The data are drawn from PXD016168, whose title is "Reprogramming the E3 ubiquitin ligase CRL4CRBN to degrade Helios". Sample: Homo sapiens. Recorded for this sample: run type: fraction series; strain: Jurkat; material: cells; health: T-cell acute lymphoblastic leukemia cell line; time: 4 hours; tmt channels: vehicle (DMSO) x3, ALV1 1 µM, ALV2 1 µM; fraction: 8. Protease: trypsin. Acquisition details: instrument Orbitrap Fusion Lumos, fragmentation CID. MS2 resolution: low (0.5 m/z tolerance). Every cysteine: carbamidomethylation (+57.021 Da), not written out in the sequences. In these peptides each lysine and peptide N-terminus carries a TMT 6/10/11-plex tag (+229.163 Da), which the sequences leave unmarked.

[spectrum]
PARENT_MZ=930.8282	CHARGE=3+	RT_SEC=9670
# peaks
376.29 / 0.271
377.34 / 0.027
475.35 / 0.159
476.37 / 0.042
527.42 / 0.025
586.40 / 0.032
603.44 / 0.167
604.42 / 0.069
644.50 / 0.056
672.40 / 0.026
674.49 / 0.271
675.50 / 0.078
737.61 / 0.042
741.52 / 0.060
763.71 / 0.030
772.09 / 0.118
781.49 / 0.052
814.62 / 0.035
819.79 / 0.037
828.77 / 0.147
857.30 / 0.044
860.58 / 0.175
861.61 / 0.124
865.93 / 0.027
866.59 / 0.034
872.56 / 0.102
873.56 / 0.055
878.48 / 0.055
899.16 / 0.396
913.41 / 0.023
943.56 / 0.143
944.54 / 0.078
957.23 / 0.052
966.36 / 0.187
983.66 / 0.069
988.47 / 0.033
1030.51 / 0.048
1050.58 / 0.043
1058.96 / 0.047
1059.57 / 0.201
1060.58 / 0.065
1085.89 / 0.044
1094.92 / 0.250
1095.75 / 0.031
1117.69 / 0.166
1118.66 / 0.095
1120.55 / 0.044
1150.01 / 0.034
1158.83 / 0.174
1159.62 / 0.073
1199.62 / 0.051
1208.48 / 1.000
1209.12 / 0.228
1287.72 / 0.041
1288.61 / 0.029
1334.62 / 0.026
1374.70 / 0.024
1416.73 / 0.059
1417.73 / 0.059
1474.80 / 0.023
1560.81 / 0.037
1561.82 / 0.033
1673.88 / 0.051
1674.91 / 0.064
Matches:
#1 LSQNSLASQEEGSLGEAWAQVK (99%)
Modified residues: only the fixed ones
Calculated mass: 2789.4601 Da
Precursor mass error: +0.9 ppm
Share of listed intensity explained: 72%
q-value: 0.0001
Source protein: Growth arrest-specific protein 7 (GAS7, O60861)
Precursor neutral mass: 2789.463 Da
Order not fixed by the main ion series: L1-N4, S5-L6, Q9-E10, E16-A17
Annotation:
1208.48: b21 2+
376.29: y1
674.49: y4
1094.92: b19 2+
966.36: b17 2+
860.58: y5
1158.83: b20 2+
603.44: y3
1117.69: y8
475.35: y2
828.77: b14-H2O 2+
943.56: b7
861.61: y5 isotope
772.09: b13-H2O 2+
872.56: b6
1118.66: y8 isotope
944.54: b7 isotope
675.50: y4 isotope
604.42: y3 isotope
1674.91: b14 isotope
741.52: b5-H2O
1416.73: b11
1417.73: b11 isotope
873.56: b6 isotope
1673.88: b14
1030.51: b8
1058.96: b18 2+
737.61: b12 2+
476.37: y2 isotope
1287.72: b10
1560.81: b13
1561.82: b13 isotope
586.40: y3-NH3
1288.61: b10 isotope
377.34: y1 isotope
865.93: b15 2+
672.40: b4
1374.70: y11